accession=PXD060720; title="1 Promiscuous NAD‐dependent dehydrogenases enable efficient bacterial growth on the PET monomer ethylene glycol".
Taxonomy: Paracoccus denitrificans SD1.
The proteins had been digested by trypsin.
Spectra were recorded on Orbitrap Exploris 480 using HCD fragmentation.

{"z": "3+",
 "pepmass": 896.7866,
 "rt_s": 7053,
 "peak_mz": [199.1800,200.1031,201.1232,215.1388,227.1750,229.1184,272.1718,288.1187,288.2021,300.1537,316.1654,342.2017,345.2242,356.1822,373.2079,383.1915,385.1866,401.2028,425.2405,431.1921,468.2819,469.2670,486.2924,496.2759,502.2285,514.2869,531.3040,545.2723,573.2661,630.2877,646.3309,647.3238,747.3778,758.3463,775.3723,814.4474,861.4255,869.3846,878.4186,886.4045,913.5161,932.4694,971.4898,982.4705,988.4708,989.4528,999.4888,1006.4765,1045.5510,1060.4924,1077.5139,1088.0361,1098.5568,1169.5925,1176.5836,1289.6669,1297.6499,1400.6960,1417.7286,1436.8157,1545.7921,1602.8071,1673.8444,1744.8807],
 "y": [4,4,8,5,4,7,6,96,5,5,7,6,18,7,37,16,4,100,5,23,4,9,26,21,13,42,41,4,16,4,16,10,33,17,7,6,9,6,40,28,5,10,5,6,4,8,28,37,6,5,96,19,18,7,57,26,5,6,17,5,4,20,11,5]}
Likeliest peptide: TADLIPAFDAAGQQLVAQMTDWGLR
Probability: 99%
Modified residues: none; Calculated mass: 2687.3377 Da; Error: +0.1 ppm; Matched intensity: 80%; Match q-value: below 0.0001; Protein match: ABC-type transport auxiliary lipoprotein component domain-containing protein (Pden_2314, A1B4G1); Position in protein: 174-198; Neutral mass: 2687.338 Da; Order not shown by the fragments: T1-D3, P6-D9, L24-R25
Identified fragments:
  199.18 internal-LI-CO
  200.10 internal-AQ
  201.12 internal-DL-CO
  227.18 internal-LI
  229.12 internal-DL
  288.12 b3
  288.20 y2
  300.15 internal-ADL
  316.17 internal-PAF
  342.20 internal-DLI
  345.22 y3
  373.21 a4
  383.19 b4-H2O
  401.20 b4
  431.19 internal-PAFD
  486.29 a5
  496.28 b5-H2O
  502.23 internal-PAFDA
  514.29 b5
  531.30 y4
  573.27 internal-PAFDAA
  646.33 y5
  747.38 y6
  878.42 y7
  988.47 y8-H2O
  989.45 y8-NH3
  1006.48 y8
  1060.49 y9-NH3
  1077.51 y9
  1088.04 y20++
  1176.58 y10
  1289.67 y11
  1400.70 y12-NH3
  1417.73 y12
  1545.79 y13
  1602.81 y14
  1673.84 y15
  1744.88 y16